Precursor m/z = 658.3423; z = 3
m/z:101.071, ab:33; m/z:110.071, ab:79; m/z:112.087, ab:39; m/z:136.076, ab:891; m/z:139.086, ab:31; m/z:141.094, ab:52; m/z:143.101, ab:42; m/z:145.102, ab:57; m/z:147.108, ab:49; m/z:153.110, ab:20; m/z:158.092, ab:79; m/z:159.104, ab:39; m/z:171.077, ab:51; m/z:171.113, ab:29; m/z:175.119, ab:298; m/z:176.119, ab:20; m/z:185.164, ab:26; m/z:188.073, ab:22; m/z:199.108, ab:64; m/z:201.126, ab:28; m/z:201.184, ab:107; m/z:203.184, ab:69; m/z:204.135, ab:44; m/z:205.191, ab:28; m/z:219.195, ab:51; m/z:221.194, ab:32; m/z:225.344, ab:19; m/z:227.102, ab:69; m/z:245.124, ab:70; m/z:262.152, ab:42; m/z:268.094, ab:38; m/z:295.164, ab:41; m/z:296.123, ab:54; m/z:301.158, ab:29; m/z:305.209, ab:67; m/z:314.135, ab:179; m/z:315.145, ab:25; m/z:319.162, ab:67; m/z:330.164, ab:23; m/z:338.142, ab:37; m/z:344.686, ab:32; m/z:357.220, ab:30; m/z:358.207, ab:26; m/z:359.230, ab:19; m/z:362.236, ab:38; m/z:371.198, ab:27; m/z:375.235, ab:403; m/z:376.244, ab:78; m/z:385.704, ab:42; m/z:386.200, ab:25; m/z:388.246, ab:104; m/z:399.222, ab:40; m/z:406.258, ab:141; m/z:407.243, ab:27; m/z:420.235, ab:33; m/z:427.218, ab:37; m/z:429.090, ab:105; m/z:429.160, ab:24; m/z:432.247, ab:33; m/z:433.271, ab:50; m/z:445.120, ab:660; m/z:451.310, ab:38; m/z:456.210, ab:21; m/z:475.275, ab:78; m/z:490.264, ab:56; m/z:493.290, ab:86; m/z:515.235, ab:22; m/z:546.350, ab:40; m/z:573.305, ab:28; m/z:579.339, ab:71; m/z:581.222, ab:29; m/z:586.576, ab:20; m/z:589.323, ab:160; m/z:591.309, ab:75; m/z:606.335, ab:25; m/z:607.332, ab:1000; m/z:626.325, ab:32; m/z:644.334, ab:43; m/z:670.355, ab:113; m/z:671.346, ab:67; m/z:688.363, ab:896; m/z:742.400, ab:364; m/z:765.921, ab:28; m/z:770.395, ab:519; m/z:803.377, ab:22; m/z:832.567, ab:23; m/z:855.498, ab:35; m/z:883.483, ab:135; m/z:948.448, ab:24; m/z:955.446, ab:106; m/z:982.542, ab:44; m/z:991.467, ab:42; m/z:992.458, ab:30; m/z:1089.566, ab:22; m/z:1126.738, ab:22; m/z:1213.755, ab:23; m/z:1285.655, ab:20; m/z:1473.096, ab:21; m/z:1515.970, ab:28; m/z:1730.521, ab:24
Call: [+304.2054]-TSNYLVSTDPTDLSR
P(correct): 99%
Molecular formula: C77[13C]7H137N22[15N]O31
Cleavages seen: 13 of 14
Protein: Tubby-like protein (Tulp3, F1M656)
Position in protein: 307-321
Neutral mass: 1972.005 Da
Marked peaks: [(175.12, "y1"), (262.15, "y2"), (375.24, "y3"), (490.26, "y4"), (591.31, "y5"), (688.36, "y6"), (344.69, "y6^2"), (803.38, "y7"), (991.47, "y9"), (406.26, "b1"), (493.29, "b2"), (607.33, "b3"), (770.40, "b4"), (883.48, "b5"), (982.54, "b6"), (1285.66, "b9"), (158.09, "y1-NH3"), (245.12, "y2-NH3"), (357.22, "y3-H2O"), (358.21, "y3-NH3"), (573.31, "y5-H2O"), (670.36, "y6-H2O"), (671.35, "y6-NH3"), (475.28, "b2-H2O"), (589.32, "b3-H2O"), (579.34, "a3"), (742.40, "a4"), (855.50, "a5"), (171.11, "internal-PT-CO"), (199.11, "internal-PT"), (201.13, "internal-LS"), (296.12, "internal-TDP-H2O"), (314.14, "internal-TDP"), (330.16, "internal-TDL"), (427.22, "internal-PTDL"), (429.16, "internal-DPTD"), (112.09, "immonium R-NH3"), (136.08, "immonium Y"), (305.21, "whole tag"), (176.12, "y1 M+1"), (376.24, "y3 M+1"), (992.46, "y9 M+1")]

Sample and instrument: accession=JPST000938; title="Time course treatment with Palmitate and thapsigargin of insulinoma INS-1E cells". The sample originates from Rattus rattus. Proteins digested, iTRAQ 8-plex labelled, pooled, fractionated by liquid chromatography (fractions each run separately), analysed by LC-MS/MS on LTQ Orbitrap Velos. Experimental condition: material: INS-1E insulinoma cells; strain: INS-1E. Cleavage enzyme: trypsin. The peptide ions were fragmented by HCD; the mass spectrometer was LTQ Orbitrap Velos.